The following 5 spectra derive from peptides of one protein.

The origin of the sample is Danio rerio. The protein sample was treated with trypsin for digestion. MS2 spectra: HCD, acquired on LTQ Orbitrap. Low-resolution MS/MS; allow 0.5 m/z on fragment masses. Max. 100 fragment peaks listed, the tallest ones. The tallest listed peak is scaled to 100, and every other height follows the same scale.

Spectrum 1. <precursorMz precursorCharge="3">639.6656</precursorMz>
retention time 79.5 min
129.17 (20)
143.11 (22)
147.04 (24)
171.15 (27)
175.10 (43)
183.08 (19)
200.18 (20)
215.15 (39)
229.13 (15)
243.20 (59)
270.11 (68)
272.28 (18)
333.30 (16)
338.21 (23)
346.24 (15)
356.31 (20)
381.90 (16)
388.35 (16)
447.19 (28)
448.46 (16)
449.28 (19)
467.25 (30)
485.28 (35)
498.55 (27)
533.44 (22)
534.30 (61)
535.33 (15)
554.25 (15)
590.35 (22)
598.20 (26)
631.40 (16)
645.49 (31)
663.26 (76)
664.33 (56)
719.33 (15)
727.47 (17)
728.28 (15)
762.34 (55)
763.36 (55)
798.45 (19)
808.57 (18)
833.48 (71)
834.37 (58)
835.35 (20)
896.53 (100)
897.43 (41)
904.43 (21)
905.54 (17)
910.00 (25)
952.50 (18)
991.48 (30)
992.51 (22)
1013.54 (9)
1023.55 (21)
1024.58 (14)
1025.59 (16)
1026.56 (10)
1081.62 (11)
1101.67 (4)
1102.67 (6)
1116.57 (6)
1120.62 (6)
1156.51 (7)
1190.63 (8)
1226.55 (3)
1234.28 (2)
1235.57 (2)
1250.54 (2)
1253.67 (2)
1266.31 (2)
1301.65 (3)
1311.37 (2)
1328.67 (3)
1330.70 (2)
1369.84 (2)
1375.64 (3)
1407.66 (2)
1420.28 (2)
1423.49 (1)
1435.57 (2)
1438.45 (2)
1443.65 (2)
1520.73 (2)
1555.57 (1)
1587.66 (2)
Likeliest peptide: ELLELEAQSAAVESTGAAK
Confidence: 0.99
Peak annotations: 663.26 y(7), 833.48 y(9), 534.30 y(6), 243.20 b(2) or b(4)²⁺, 762.34 y(8), 215.15 a(2), 485.28 b(4), 991.48 y(11), 467.25 b(4)-H2O, 447.19 y(5), 598.20 b(5), 147.04 y(1), 338.21 b(3)-H2O, 992.51 y(11) isotope, 904.43 y(10), 356.31 b(3), 200.18 y(2)-H2O, 798.45 b(7), 381.90 y(8)²⁺, 535.33 y(6) isotope, 346.24 y(4), 1013.54 b(9), 1190.63 y(13), 1301.65 y(14)-H2O

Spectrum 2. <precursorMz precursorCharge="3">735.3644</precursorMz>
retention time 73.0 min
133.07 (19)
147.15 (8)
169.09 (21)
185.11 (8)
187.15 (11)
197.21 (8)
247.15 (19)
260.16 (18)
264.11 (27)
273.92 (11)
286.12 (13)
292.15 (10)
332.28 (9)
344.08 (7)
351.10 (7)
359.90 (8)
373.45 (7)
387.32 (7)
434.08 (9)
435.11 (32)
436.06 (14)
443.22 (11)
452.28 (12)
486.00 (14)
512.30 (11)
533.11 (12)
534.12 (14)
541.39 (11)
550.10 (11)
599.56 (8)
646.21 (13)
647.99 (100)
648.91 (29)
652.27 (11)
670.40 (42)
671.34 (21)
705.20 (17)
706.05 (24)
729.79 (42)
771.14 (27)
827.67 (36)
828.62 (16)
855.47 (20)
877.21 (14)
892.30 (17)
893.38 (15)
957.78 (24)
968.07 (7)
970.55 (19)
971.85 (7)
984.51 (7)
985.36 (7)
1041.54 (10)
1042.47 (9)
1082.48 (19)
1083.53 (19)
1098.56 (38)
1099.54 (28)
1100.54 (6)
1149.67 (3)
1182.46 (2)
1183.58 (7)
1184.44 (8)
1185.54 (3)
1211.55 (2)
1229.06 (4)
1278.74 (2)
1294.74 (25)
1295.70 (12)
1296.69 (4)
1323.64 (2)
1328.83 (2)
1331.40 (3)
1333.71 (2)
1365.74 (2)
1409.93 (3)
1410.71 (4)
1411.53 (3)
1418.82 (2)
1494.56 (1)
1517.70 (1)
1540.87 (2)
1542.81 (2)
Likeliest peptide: QYC(+57.02)VIMDPVGADGKPQLGQK
Confidence: 0.99
Peak annotations: 647.99 y(13)²⁺, 729.79 p-H2O³⁺, 670.40 y(6), 1098.56 y(11), 827.67 y(16)²⁺, 435.11 b(3)-NH3, 1099.54 y(11) isotope, 264.11 a(2), 771.14 y(15)²⁺, 1294.74 y(13), 671.34 y(6) isotope, 855.47 y(8), 970.55 y(9), 892.30 b(7)-H2O, 705.20 y(14)²⁺, 534.12 b(4)-NH3, 486.00 y(9)²⁺, 877.21 y(17)²⁺, 646.21 b(5)-H2O, 1295.70 y(13) isotope, 452.28 b(3), 550.10 y(11)²⁺, 512.30 y(10)-H2O²⁺, 292.15 b(2), 1041.54 y(10), 332.28 y(3), 434.08 b(3)-H2O, 599.56 y(12)²⁺, 147.15 y(1), 1409.93 y(14), 1540.87 y(15), 1517.70 b(14)-NH3

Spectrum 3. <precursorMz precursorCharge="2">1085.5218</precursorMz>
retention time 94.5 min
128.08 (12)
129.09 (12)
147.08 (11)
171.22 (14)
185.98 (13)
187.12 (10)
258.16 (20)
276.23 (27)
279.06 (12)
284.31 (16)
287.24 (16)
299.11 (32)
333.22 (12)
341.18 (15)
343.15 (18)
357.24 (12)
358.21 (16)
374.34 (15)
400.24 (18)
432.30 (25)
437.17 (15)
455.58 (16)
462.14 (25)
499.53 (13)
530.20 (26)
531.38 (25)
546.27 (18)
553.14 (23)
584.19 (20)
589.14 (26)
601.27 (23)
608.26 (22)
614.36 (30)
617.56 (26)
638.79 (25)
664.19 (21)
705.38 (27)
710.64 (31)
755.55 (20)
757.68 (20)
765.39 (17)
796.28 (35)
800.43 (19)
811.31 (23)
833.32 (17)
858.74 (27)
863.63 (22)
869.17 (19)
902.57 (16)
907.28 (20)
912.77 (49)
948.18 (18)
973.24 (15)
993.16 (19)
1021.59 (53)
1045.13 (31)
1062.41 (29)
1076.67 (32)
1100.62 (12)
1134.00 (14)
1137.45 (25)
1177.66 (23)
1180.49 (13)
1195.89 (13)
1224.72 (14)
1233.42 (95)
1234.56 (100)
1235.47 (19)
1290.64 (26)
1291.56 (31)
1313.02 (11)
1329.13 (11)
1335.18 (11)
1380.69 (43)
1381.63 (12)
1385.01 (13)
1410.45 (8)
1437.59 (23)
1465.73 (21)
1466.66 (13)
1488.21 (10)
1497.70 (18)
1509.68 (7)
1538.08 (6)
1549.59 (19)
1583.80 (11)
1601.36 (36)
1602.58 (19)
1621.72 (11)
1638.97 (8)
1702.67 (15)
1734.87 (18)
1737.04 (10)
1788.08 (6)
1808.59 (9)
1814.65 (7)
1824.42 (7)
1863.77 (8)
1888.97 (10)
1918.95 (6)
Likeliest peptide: AVIGQTYM(+15.99)LTQDEELWEK
Confidence: 0.99
Peak annotations: 710.64 y(11)-H2O²⁺, 705.38 a(7), 276.23 y(2), 1290.64 y(10), 462.14 y(3), 1177.66 y(9), 1437.59 y(11), 863.63 b(8)-NH3, 258.16 y(2)-H2O, 833.32 y(6), 284.31 b(3), 341.18 b(4), 171.22 b(2), 147.08 y(1), 1583.80 y(12)-NH3

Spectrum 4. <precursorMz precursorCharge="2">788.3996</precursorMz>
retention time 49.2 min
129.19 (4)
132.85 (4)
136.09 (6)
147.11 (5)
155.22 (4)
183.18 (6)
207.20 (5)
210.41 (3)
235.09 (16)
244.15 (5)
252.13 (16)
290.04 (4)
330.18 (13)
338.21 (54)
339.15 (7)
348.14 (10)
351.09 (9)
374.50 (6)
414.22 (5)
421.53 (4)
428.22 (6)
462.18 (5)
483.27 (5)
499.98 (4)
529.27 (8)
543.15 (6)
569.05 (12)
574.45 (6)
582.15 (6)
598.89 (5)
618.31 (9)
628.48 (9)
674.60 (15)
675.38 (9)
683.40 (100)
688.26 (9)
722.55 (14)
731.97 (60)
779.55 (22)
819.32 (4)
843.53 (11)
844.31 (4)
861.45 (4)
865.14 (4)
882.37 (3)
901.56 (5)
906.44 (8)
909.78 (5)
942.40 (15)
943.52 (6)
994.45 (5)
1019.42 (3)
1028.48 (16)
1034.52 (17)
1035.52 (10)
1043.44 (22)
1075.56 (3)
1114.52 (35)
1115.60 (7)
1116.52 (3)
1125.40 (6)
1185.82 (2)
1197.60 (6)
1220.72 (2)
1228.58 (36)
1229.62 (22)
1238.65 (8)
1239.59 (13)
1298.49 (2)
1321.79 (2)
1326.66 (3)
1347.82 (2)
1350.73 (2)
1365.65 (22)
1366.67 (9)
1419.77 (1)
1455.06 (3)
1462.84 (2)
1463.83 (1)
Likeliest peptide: IPHNATVQVYDYR
Confidence: 0.99
Peak annotations: 683.40 y(11)²⁺, 731.97 y(12)²⁺, 338.21 y(2), 1228.58 y(10), 1114.52 y(9), 1043.44 y(8), 1365.65 y(11), 779.55 p-H2O²⁺, 1229.62 y(10) isotope, 942.40 y(7), 330.18 b(3)-H2O, 843.53 y(6) or b(8)-H2O, 348.14 b(3), 1366.67 y(11) isotope, 1238.65 b(11), 1115.60 y(9) isotope, 136.09 imm Y, 183.18 a(2), 462.18 b(4), 861.45 b(8), 1220.72 b(11)-H2O

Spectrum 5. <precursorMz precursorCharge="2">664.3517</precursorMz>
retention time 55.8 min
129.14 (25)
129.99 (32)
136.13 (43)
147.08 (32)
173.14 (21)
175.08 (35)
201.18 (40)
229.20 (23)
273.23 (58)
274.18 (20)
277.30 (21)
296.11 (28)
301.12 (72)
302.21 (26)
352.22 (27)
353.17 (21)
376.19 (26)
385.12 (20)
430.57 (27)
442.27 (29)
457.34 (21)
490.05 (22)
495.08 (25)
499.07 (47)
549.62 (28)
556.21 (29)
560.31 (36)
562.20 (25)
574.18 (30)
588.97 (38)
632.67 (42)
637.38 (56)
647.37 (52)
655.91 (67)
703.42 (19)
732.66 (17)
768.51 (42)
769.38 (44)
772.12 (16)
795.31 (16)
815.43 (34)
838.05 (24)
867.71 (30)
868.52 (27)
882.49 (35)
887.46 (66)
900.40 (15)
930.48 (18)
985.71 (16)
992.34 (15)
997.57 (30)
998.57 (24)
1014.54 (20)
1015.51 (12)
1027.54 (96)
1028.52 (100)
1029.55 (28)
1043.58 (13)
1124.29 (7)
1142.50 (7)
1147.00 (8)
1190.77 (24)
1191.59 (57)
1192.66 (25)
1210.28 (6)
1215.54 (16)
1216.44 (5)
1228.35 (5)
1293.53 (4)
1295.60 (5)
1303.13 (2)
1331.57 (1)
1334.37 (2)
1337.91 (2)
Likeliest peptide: HYC(+57.02)VVLNPAVR
Confidence: 0.99
Peak annotations: 1027.54 y(9), 301.12 b(2), 273.23 a(2), 136.13 imm Y, 768.51 y(7), 560.31 b(4), 175.08 y(1), 867.71 y(8), 556.21 y(5), 442.27 y(4), 1190.77 y(10), 274.18 y(2)

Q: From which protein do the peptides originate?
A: Major vault protein (mvp, Q6P3L0).

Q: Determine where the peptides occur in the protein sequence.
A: HYCVVLNPAVR (61-71), QYCVIMDPVGADGKPQLGQK (284-303), AVIGQTYMLTQDEELWEK (417-434), IPHNATVQVYDYR (476-488), ELLELEAQSAAVESTGAAK (709-727).

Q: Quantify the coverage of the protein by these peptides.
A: 81 of the 863 residues, or 9%.